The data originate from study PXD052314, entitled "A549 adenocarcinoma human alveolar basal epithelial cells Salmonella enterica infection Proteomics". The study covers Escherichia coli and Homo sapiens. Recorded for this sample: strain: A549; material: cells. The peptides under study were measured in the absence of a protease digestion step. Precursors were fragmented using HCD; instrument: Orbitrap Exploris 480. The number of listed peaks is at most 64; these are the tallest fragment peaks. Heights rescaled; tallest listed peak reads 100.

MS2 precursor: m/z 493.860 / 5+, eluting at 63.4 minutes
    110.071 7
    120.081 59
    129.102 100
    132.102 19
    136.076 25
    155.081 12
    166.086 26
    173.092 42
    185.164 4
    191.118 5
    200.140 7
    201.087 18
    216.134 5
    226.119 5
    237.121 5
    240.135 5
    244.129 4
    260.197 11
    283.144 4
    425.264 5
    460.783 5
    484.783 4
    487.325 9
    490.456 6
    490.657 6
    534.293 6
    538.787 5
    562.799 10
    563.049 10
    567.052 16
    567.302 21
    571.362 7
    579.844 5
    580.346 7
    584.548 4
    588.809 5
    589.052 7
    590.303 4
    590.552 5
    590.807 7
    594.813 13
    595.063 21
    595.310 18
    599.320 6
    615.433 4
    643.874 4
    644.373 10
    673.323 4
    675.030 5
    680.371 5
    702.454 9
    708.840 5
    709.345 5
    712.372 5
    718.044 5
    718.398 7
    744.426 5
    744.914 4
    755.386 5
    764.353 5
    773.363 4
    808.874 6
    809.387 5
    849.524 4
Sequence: AEDKENYKKFYEAFSKNLKL (0.99)
Formula: C114H173N27O34
Calculated mass: 2464.2638 Da
Explained intensity: 37%
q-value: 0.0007
From protein: Heat shock protein HSP 90-beta (HSP90AB1, P08238)
Protein's organism: Homo sapiens
Order taken from the database: A1-E2, D3-K8, F10-Y11, S15-K16, N17-L18
What each peak is:
    110.071 7 (?)
    120.081 59 (F immonium)
    129.102 100 (?)
    132.102 19 (y_1)
    136.076 25 (Y immonium)
    155.081 12 (?)
    166.086 26 (?)
    173.092 42 (a_2)
    185.164 4 (?)
    191.118 5 (?)
    200.140 7 (?)
    201.087 18 (b_2)
    216.134 5 (?)
    226.119 5 (?)
    237.121 5 (?)
    240.135 5 (?)
    244.129 4 (?)
    260.197 11 (y_2)
    283.144 4 (?)
    425.264 5 (y_7²⁺)
    460.783 5 (y_8²⁺)
    484.783 4 (?)
    487.325 9 (y_4)
    490.456 6 (prec-NH3⁵⁺)
    490.657 6 (prec-NH3⁵⁺ 13C)
    534.293 6 (?)
    538.787 5 (?)
    562.799 10 (?)
    563.049 10 (?)
    567.052 16 (?)
    567.302 21 (?)
    571.362 7 (?)
    579.844 5 (?)
    580.346 7 (?)
    584.548 4 (?)
    588.809 5 (?)
    589.052 7 (?)
    590.303 4 (?)
    590.552 5 (?)
    590.807 7 (?)
    594.813 13 (?)
    595.063 21 (?)
    595.310 18 (?)
    599.320 6 (?)
    615.433 4 (?)
    643.874 4 (?)
    644.373 10 (?)
    673.323 4 (?)
    675.030 5 (?)
    680.371 5 (y_11²⁺)
    702.454 9 (y_6)
    708.840 5 (b_11²⁺)
    709.345 5 (b_11²⁺ 13C)
    712.372 5 (?)
    718.044 5 (?)
    718.398 7 (?)
    744.426 5 (y_12²⁺)
    744.914 4 (?)
    755.386 5 (?)
    764.353 5 (b_12-H2O²⁺)
    773.363 4 (b_12²⁺)
    808.874 6 (b_13²⁺)
    809.387 5 (?)
    849.524 4 (y_7)